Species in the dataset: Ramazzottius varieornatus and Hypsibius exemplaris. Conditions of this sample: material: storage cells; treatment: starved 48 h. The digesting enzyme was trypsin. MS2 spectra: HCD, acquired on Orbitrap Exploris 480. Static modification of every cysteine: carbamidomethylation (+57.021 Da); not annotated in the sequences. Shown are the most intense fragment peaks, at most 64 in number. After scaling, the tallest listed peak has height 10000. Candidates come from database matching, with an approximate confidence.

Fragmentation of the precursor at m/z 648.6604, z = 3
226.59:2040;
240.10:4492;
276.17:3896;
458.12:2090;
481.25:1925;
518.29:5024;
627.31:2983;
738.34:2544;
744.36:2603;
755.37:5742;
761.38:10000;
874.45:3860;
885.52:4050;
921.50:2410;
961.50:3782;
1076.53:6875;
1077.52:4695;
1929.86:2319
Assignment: QQLEQQIDSLNEELTR, probability 99%
PTMs: none
Molecular formula: C80H134N24O32
Theoretical neutral mass: 1942.9596 Da
Error: -0.1 ppm
Share of listed intensity explained: 75%
Bond coverage: 8 of 15
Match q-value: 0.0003
Order not fixed by the main ion series: Q1-Q5, N11-E12, E13-L14, T15-R16
Peak identities:
y6 761.38
y9 1076.53
b6 755.37
y4 518.29
b2-NH3 240.10
y2 276.17
y7 874.45
y8 961.50
b5 627.31
y6-NH3 744.36
b6-NH3 738.34
y8++ 481.25